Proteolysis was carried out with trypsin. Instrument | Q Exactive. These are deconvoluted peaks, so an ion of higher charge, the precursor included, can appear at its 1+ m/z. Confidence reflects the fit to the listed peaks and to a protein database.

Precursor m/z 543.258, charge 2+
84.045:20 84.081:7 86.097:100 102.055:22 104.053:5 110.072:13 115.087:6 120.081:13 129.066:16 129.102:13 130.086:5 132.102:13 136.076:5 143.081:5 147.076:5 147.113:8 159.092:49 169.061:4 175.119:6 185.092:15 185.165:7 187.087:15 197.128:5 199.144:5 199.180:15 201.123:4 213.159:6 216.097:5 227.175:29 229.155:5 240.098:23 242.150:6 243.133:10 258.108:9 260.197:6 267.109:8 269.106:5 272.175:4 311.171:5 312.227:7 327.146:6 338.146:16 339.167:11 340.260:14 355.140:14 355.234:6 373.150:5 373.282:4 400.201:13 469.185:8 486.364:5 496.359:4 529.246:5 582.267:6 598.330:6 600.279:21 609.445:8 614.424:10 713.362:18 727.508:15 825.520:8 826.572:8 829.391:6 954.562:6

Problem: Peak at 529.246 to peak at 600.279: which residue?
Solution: The match is alanine (A): gap 71.033, residue mass 71.037.

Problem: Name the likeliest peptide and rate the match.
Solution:
1. EGWLAEHML (prob. 99%)

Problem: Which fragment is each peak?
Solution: {"Imm-E-H2O": 84.045, "Imm-L/I": 86.097, "a_1": 102.055, "Imm-M": 104.053, "Imm-H": 110.072, "y_1": 132.102, "Imm-W": 159.092, "b_2-H2O": 169.061, "internal AEH": 338.146, "b_3-H2O": 355.140, "b_3": 373.150, "y_3": 400.201, "internal AEHM": 469.185, "y_4": 529.246, "y_5-H2O": 582.267, "y_5": 600.279, "y_6": 713.362}

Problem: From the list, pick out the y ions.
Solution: y1, y3, y4, y5 and y6.

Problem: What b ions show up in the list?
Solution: b3.